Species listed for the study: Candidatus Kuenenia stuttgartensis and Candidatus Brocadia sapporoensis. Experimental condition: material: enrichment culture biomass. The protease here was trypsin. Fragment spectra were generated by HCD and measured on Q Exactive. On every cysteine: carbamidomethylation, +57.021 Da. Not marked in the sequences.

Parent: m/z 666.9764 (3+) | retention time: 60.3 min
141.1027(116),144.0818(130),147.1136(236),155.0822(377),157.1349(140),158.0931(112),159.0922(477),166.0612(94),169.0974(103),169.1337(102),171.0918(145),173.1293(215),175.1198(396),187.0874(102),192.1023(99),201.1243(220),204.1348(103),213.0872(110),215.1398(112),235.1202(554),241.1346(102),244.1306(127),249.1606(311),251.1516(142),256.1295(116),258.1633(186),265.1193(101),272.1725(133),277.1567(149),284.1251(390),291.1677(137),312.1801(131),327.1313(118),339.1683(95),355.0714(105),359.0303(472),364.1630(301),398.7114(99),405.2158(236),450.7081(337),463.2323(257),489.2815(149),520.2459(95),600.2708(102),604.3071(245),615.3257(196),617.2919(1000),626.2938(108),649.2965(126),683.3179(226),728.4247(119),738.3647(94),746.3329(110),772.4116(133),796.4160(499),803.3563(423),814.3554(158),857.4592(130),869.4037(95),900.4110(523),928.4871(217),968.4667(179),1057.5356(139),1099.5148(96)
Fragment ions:
m/z 147.1136: y1 +K
m/z 204.1348: y2 +G
m/z 291.1677: y3 +S
m/z 405.2158: y4 +N
m/z 617.2919: y6 +PD
m/z 746.3329: y7 +E
m/z 803.3563: y8 +G
m/z 900.4110: y9 +P
m/z 450.7081: y9^2
m/z 968.4667: b8
m/z 1099.5148: b9 +M
m/z 600.2708: y6-17
m/z 258.1633: a2
m/z 284.1251: internal PGE
m/z 327.1313: internal PDN
m/z 364.1630: internal PHE
m/z 463.2323: internal VPHE
m/z 626.2938: internal PHEVY
m/z 683.3179: internal PHEVYG
m/z 159.0922: immonium W
Assignment: WVPHEVYGMPGEPDNSGK
Match confidence: very strong
Chemical formula: C89H127N23O28S
Error: +6.6 ppm
Explained intensity: 42%
Neutral mass: 1997.907 Da